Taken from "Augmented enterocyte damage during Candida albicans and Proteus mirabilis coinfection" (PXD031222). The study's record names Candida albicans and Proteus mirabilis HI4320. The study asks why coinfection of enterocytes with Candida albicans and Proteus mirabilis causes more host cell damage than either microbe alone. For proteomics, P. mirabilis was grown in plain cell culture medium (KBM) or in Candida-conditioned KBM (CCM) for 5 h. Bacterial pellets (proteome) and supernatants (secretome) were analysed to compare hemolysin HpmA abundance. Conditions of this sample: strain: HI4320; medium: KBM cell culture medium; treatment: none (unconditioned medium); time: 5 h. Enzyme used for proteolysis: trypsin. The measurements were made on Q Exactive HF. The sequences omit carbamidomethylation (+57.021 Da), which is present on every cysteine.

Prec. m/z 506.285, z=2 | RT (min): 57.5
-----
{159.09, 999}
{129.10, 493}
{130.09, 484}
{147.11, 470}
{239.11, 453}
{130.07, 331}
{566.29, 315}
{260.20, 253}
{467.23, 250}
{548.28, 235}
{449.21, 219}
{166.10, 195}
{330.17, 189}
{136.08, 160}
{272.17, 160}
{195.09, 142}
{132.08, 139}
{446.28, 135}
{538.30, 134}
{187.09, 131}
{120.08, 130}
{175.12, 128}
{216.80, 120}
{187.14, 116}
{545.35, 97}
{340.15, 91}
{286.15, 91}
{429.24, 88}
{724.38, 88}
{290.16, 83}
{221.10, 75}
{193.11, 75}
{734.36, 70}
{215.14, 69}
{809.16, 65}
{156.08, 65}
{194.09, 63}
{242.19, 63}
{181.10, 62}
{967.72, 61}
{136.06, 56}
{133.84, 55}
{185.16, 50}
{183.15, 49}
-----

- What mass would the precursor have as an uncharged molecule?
  M = (m/z − 1.00728) × 2 = 1010.555 Da.

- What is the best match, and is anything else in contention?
  * HTLDVWLK - 0.99

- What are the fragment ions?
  [(159.09, "imm. W"), (129.10, "y1-H2O+"), (130.09, "y1-NH3+"), (147.11, "y1+"), (239.11, "b2+"), (566.29, "b5+"), (260.20, "y2+"), (467.23, "b4+"), (548.28, "b5-H2O+"), (449.21, "b4-H2O+"), (330.17, "internal TLD"), (446.28, "y3+"), (538.30, "a5+"), (187.14, "internal TL-CO"), (545.35, "y4+"), (286.15, "internal VW"), (429.24, "y7-NH3++"), (221.10, "b2-H2O+"), (734.36, "b6-H2O+"), (215.14, "internal TL"), (242.19, "y2-H2O+")]

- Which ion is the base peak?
  The peak at m/z 159.09 is assigned to imm. W, which represents the immonium ion of tryptophan.

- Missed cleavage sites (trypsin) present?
  No site was missed.

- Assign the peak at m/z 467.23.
  The peak at m/z 467.23 belongs to b4+, i.e. the first 4 residues (HTLD), charge 1+.

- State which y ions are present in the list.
  y1, y2, y3 and y4.